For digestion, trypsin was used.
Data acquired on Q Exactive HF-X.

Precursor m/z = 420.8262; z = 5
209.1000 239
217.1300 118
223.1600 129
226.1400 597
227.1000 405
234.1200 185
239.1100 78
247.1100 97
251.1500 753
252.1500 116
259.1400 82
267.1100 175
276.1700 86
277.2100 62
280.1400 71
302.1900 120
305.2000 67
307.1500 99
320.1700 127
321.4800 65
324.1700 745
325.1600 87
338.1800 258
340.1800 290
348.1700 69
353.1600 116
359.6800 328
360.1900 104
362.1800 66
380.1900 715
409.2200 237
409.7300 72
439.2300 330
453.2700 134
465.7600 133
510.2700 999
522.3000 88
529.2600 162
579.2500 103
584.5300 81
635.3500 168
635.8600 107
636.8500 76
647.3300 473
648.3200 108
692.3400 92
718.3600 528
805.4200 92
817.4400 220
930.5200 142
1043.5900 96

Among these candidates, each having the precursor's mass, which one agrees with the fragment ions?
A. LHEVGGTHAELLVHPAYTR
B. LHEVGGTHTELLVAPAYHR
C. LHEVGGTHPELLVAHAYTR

C, sequence LHEVGGTHPELLVAHAYTR. The b and y ions that match come to 6 for A, 3 for B and 17 for C.

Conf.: 0.99
Interpreted peaks: 276.17 = y2 +TR | 439.23 = y3 +Y | 510.27 = y4 +A | 647.33 = y5 +H | 324.17 = y5^2 | 718.36 = y6 +A | 359.68 = y6^2 | 817.44 = y7 +V | 409.22 = y7^2 | 930.52 = y8 +L | 465.76 = y8^2 | 1043.59 = y9 +L | 522.30 = y9^2 | 635.35 = y11^2 +PE | 251.15 = b2 +LH | 380.19 = b3 +E | 529.26 = b10^2 | 259.14 = y2-NH3 | 362.18 = b3-H2O | 267.11 = int. HE | 280.14 = int. AHA | 453.27 = int. PELL